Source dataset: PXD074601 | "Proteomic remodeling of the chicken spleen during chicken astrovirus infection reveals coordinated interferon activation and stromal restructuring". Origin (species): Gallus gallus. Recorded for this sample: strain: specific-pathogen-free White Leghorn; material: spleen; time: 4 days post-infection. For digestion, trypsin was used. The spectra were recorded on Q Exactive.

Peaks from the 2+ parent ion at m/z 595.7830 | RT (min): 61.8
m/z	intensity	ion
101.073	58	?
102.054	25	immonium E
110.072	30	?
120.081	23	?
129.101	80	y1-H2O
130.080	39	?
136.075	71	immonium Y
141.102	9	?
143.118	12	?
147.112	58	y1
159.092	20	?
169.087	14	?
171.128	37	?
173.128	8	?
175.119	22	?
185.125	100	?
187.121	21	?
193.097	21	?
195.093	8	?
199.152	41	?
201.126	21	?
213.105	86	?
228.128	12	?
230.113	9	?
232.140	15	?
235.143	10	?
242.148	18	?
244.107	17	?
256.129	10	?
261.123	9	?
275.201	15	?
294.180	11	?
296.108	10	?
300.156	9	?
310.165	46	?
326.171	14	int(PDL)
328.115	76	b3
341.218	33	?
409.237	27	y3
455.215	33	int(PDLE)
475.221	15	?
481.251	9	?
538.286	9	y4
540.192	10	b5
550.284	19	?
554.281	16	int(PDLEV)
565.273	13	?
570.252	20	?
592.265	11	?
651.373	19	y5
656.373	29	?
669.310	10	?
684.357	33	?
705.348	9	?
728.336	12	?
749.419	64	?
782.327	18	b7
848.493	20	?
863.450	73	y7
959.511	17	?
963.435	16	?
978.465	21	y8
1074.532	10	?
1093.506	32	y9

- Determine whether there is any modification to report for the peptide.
  No.

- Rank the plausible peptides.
  1. PDDPDLEVYK - 0.99

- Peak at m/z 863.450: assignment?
  The peak at m/z 863.450 belongs to y7, i.e. the last 7 residues (PDLEVYK), charge 1+.

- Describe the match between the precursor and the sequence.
  That is an error of +1.0 ppm, since the calculated m/z is 595.7824.

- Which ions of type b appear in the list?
  b3, b5 and b7.

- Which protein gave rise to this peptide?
  NADH dehydrogenase [ubiquinone] 1 beta subcomplex subunit 10 (NDUFB10, A0A8V0Z863), residues 2 to 11.